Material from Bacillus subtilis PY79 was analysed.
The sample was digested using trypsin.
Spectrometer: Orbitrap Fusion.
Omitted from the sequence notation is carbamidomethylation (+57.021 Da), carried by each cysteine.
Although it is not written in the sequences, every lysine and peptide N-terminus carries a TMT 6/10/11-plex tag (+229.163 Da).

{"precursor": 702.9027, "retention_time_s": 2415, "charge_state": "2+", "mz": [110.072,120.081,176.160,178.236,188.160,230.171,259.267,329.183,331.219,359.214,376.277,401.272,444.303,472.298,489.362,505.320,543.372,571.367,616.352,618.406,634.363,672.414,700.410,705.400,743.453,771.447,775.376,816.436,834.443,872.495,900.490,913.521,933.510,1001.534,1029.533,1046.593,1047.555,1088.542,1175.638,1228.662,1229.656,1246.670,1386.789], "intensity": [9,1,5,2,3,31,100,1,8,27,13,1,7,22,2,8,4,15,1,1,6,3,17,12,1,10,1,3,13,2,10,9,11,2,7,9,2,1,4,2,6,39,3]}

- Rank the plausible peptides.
  ELVEAEEK - 0.99

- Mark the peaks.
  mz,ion
376.277,y1
505.320,y2
634.363,y3
705.400,y4
834.443,y5
933.510,y6
1046.593,y7
359.214,b1
472.298,b2
571.367,b3
700.410,b4
771.447,b5
900.490,b6
1029.533,b7
616.352,y3-18
816.436,y5-18
331.219,a1
444.303,a2
543.372,a3
672.414,a4
743.453,a5
872.495,a6
1001.534,a7
230.171,cleaved tag

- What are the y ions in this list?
  y1, y2, y3, y4, y5, y6 and y7.

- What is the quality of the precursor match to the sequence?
  The deviation from the calculated m/z of 702.9030 is -0.4 ppm.